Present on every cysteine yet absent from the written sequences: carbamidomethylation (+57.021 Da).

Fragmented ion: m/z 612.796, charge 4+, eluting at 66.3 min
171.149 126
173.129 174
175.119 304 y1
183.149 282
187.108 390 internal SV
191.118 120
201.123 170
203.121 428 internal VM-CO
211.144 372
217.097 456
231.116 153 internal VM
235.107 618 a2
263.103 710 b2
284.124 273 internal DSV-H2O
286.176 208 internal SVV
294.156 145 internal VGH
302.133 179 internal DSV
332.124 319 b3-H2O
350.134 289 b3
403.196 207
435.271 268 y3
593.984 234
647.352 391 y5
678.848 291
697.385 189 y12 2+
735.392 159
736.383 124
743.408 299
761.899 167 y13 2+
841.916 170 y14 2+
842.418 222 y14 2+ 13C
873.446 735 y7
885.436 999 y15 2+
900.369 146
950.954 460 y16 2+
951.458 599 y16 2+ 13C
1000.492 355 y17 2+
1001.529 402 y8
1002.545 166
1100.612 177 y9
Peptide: FDSVVMSCEVGHVKPEPDIFR - firm
Modifications: only the fixed ones
Calculated mass: 2447.1614 Da
Matched intensity: 73%
Bond coverage: 14 of 20
Protein: HAD-superfamily hydrolase, subfamily IA, variant 3 (MXAN_0877, Q1DDY5)
Position in protein: 128-148
Organism: Myxococcus xanthus
Measured neutral mass: 2447.155 Da
Residues the ladder does not order: F1-D2, V10-H12, P15-E16, P17-D18, I19-F20

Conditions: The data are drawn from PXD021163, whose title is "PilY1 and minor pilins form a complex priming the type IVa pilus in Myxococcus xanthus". The sample material stems from Myxococcus xanthus DK 1622. Experimental condition: strain: DK1622 derivative. The digestion used trypsin. MS/MS acquired on Q Exactive.